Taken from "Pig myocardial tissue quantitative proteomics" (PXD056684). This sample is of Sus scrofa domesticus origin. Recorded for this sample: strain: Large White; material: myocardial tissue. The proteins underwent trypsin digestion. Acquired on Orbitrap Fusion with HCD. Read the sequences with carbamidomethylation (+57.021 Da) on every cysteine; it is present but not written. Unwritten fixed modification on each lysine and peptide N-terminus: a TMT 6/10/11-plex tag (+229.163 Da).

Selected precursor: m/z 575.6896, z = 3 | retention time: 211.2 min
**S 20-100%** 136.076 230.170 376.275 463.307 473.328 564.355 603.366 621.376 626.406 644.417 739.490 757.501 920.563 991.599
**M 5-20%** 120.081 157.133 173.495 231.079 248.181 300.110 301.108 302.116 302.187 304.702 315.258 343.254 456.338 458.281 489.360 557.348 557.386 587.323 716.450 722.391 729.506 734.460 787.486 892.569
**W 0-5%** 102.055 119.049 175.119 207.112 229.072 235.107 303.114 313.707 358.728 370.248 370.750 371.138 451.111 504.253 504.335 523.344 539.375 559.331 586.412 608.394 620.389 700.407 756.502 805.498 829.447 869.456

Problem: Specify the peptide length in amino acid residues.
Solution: 12 amino acid residues.

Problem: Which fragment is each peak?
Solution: 136.076 imm Y, 207.112 int(YA-CO), 230.170 intact tag, 235.107 int(YA), 302.187 y_4-H2O^2, 315.258 a_1, 343.254 b_1, 358.728 y_5-H2O^2, 376.275 y_1, 456.338 b_2, 463.307 y_2, 539.375 b_3-H2O, 557.386 b_3, 564.355 y_3, 603.366 y_4-H2O, 621.376 y_4, 626.406 b_4-H2O, 644.417 b_4, 716.450 y_5-H2O, 729.506 a_5, 734.460 y_5, 739.490 b_5-H2O, 757.501 b_5, 787.486 y_6-H2O, 805.498 y_6, 892.569 a_6, 920.563 b_6, 991.599 b_7

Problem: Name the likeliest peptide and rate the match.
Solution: ILTSLYALGTSK (very strong, 99%)

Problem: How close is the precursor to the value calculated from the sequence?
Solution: The calculated value is m/z 575.6903, and the resulting error is -1.2 ppm.

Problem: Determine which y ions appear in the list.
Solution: y1, y2, y3, y4, y5 and y6.

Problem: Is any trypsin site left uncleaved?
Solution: Zero.